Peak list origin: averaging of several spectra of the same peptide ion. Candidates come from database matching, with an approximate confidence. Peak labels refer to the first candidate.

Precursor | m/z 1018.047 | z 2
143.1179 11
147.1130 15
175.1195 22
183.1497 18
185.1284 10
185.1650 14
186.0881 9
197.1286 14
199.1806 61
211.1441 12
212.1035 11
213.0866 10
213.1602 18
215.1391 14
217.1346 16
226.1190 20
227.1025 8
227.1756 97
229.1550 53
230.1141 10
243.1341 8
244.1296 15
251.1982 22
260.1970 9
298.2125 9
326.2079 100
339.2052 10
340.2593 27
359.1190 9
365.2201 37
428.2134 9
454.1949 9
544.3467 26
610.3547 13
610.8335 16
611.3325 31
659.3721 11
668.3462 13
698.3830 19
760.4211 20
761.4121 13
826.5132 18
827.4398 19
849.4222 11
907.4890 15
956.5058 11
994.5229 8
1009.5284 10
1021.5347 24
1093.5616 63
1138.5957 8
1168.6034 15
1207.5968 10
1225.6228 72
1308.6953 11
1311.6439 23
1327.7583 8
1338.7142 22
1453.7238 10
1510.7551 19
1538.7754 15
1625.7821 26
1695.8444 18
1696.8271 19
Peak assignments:
mz,ion
147.1130,y1
260.1970,y2
544.3467,y5
659.3721,y6
760.4211,y7
907.4890,y8
1021.5347,y9
1168.6034,y10
1225.6228,y11
1338.7142,y12
1453.7238,y13
1510.7551,y14
1695.8444,y16
227.1756,b2
340.2593,b3
199.1806,a2
1009.5284,precursor-NH3++
298.2125,int. IIA
761.4121,y7 M+1
1696.8271,y16 M+1
Candidate: IIIANGDIGFNFTDGNLIK (99%)
PTMs: none
Molecular formula: C93H147N23O28
Bonds covered: 14 of 18

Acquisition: The sample under study is from Escherichia coli. Fragmented using HCD.